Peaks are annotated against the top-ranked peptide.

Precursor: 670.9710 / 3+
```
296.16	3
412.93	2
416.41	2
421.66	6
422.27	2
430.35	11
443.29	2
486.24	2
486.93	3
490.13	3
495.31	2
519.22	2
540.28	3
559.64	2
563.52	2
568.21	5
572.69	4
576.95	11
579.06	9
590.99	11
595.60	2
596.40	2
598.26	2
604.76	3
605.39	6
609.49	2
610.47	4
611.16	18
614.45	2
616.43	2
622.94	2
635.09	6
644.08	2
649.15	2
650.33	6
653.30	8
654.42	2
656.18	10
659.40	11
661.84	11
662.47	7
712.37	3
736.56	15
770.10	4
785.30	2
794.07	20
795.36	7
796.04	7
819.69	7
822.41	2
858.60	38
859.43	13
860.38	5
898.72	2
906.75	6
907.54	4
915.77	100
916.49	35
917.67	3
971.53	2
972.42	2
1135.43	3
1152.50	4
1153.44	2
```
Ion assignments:
296.16,y2
430.35,b7^2
540.28,y4
576.95,y9^2
598.26,b5
650.33,y10^2
653.30,y5
654.42,y5 isotope
712.37,b6
736.56,b12^2
794.07,b13^2
858.60,b14^2
915.77,b15^2
1152.50,y9
1153.44,y9 isotope
Plausible peptides:
1. NRTPENFPC(cam)KNLDENY (prob. 0.99)
Theoretical neutral mass: 2009.8901 Da
Error: +0.5 ppm
Intensity explained: 48%
Backbone bonds with an ion: 8 of 15
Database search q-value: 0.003
Order not shown by the fragments: N1-E5, P8-N11

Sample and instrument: Sample from Homo sapiens. Recorded for this sample: method: Orbitrap Fusion Lumos, chymotrypsin digest, CID. Cleaved with chymotrypsin. Fragmented by CID. Expect fragment mass errors of up to 0.5 m/z.